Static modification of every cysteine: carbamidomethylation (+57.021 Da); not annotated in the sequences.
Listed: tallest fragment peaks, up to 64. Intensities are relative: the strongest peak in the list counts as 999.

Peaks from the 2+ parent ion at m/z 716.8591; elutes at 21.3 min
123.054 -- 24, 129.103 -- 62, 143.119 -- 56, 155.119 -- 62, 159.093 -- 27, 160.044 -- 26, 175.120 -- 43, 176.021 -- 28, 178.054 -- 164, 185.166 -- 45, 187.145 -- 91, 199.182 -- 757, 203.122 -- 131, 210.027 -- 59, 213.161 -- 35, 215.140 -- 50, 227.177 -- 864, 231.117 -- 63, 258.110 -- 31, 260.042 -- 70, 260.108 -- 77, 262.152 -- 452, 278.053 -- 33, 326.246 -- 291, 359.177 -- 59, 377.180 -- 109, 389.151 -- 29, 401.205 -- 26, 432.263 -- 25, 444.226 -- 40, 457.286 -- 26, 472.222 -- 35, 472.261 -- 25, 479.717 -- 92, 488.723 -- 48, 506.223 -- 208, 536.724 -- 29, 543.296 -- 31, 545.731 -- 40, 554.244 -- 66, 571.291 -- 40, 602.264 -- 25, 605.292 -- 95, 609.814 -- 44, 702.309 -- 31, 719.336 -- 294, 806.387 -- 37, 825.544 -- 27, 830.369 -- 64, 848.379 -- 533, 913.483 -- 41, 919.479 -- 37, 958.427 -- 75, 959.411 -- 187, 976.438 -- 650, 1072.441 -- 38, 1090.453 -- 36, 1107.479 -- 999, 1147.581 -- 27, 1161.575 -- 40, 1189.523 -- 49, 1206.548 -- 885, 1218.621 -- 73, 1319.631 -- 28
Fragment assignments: 175.120 [y1 +R], 262.152 [y2 +S], 377.180 [y3 +D], 506.223 [y4 +E], 605.292 [y5 +V], 719.336 [y6 +N], 848.379 [y7 +E], 976.438 [y8 +Q], 488.723 [y8^2], 1107.479 [y9 +M], 554.244 [y9^2], 1206.548 [y10 +V], 1319.631 [y11 +I], 227.177 [b2 +LI], 326.246 [b3 +V], 457.286 [b4 +M], 702.309 [y6-NH3], 830.369 [y7-H2O], 958.427 [y8-H2O], 959.411 [y8-NH3], 479.717 [y8-H2O^2], 1090.453 [y9-NH3], 545.731 [y9-NH3^2], 1189.523 [y10-NH3], 199.182 [a2], 185.166 [IV-CO internal], 203.122 [VM-CO internal], 213.161 [IV internal], 231.117 [VM internal], 258.110 [QE internal], 260.108 [MQ internal], 359.177 [VMQ internal], 389.151 [MQE internal], 472.261 [IVMQ internal]
Peptide: LIVMQENVEDSR (high)
Mods: none; Elemental formula: C59H101N17O22S; Precursor mass error: +0.6 ppm; Matched intensity: 84%; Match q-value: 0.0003; Species: Kuenenia stuttgartiensis; Precursor neutral mass: 1431.704 Da; Stretches of unproven order: none

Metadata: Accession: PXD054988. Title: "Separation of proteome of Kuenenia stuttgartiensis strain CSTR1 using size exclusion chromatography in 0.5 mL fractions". Sample from Candidatus Kuenenia stuttgartensis. Sample conditions: run type: fraction series; strain: CSTR1; material: cell extract; extract: size exclusion fraction F3 (0.5 mL); fraction: F3. Cleaved with trypsin. For these measurements the instrument was Orbitrap Fusion and fragmentation was done by HCD.